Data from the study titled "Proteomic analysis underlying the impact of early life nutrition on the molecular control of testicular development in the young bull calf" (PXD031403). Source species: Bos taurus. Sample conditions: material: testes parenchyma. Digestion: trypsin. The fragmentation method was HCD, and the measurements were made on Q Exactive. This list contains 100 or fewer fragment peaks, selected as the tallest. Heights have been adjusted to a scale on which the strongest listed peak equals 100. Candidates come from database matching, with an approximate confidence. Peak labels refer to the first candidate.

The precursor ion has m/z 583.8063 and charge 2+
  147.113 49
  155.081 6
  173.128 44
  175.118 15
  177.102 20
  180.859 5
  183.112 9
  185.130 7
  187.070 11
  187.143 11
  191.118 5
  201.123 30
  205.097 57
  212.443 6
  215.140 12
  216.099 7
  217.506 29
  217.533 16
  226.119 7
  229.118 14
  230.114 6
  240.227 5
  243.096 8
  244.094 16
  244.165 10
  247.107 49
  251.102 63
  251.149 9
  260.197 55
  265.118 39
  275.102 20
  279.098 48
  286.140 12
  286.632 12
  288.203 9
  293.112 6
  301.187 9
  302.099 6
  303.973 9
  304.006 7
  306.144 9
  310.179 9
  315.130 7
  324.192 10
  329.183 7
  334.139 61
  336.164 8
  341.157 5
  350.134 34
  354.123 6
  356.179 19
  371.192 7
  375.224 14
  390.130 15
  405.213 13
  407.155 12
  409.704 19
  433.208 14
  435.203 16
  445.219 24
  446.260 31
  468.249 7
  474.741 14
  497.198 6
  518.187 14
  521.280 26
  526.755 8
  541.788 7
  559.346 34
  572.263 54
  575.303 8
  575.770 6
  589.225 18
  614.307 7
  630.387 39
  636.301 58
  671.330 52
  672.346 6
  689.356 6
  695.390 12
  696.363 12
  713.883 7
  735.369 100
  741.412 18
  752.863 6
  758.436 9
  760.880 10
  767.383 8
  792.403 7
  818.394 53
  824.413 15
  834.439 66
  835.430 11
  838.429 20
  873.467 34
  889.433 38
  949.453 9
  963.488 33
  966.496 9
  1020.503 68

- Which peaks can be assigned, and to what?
  147.113 (y1+) | 310.179 (y2+) | 468.249 (y4+) | 696.363 (y6+) | 767.383 (y7+) | 838.429 (y8+) | 966.496 (y9+) | 201.123 (b2+) | 329.183 (b3+) | 1020.503 (b10+) | 949.453 (y9-NH3+) | 474.741 (y9-H2O++) | 183.112 (b2-H2O+) | 173.128 (a2+) | 301.187 (a3+) | 575.303 (p-NH3++)

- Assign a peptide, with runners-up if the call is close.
  SIQAALDSAYK
Assignment confidence: 99%
Likely co-fragmented peptide: EYDQALADLK/2 at m/z 583.29, with 260.197 (y2+) | 293.112 (b2+) | 375.224 (y3+) | 446.260 (y4+) | 559.346 (y5+) | 630.387 (y6+) | 873.467 (y8+)